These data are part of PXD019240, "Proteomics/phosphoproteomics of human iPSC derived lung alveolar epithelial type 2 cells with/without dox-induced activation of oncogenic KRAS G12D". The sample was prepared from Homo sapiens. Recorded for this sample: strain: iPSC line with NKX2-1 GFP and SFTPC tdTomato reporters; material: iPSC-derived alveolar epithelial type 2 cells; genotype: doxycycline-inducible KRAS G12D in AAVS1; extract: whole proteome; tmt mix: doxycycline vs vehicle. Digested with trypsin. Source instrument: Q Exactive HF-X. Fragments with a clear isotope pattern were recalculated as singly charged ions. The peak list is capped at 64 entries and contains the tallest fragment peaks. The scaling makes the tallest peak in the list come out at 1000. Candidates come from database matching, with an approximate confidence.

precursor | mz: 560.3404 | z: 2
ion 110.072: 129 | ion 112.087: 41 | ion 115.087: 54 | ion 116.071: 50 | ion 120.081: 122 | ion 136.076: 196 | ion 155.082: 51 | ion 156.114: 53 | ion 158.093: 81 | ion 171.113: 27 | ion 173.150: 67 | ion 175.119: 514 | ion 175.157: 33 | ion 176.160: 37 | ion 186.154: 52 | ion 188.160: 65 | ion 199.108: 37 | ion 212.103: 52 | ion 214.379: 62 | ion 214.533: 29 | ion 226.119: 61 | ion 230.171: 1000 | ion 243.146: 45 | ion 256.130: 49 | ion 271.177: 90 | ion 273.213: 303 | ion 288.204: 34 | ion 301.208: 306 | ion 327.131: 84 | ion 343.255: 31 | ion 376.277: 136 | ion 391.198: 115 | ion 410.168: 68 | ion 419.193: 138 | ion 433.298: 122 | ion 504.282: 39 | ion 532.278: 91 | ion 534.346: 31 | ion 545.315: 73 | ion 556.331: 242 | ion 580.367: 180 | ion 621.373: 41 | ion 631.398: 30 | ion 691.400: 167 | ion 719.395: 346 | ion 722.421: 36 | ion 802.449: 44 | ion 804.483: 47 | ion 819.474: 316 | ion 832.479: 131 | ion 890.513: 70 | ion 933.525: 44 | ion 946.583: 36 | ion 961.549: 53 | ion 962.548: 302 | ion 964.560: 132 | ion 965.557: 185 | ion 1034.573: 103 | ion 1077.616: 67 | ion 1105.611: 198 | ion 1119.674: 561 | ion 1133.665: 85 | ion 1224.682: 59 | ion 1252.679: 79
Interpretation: (tmt)-APTGYIIR
Assignment confidence: very strong, 99%
Next best: -
Molecular formula: C49[13C]4H87N12[15N]O13
Theoretical neutral mass: 1118.6651 Da
Explained intensity: 59%
Cleavages seen: 7 of 7
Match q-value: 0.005
Protein: Zinc finger protein 185 (ZNF185, O15231)
Protein positions: 81-88
Peak assignments: 230.171 (whole tag); 1119.674 (p); 175.119 (y1); 719.395 (b5); 819.474 (y7); 301.208 (b1); 273.213 (a1); 556.331 (b4); 136.076 (immonium Y); 691.400 (a5); 419.193 (int PTGY); 832.479 (b6); 532.278 (int PTGYI); 271.177 (y2-NH3); 158.093 (y1-NH3); 256.130 (int PTG); 804.483 (a6); 802.449 (y7-NH3); 112.087 (immonium R-NH3); 621.373 (y5); 722.421 (y6); 288.204 (y2)